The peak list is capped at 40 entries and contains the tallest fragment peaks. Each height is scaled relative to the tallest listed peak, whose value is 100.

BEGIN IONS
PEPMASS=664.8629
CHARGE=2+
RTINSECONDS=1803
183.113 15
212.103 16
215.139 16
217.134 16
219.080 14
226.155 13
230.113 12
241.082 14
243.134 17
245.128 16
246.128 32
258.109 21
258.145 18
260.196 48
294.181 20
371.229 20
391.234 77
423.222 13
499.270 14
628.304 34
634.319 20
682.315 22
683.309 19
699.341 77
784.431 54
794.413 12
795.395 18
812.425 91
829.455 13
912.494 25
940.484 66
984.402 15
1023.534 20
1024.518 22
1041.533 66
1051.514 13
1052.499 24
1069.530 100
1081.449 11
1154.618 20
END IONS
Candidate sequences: {"QVRDEALQELK": "confident"}
Modified residues: none | Theoretical neutral mass: 1327.7096 Da | Bond coverage: 5 of 10 | Species: Leishmania mexicana
Peak annotations:
  215.14 internal-EL-CO
  230.11 internal-QE-CO
  243.13 internal-EL
  258.11 internal-QE
  260.20 y2
  371.23 y3-H2O
  628.30 b5
  682.32 b6-NH3
  699.34 b6
  784.43 a7
  794.41 b7-H2O
  795.40 b7-NH3
  812.43 b7
  912.49 a8
  940.48 b8
  1041.53 a9
  1051.51 b9-H2O
  1052.50 b9-NH3
  1069.53 b9

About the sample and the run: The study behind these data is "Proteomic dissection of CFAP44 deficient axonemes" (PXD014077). The material is from Leishmania mexicana MHOM/GT/2001/U1103. Conditions of this sample: strain: MHOM/GT/2001/U1103 Cas9 T7; material: flagellar skeletons (axonemes) of promastigotes; genotype: parental (Cas9 T7); extract: detergent- and salt-insoluble flagellar skeleton fraction. Digestion protease: trypsin. Peptides were fragmented with HCD and the spectra were recorded on Q Exactive.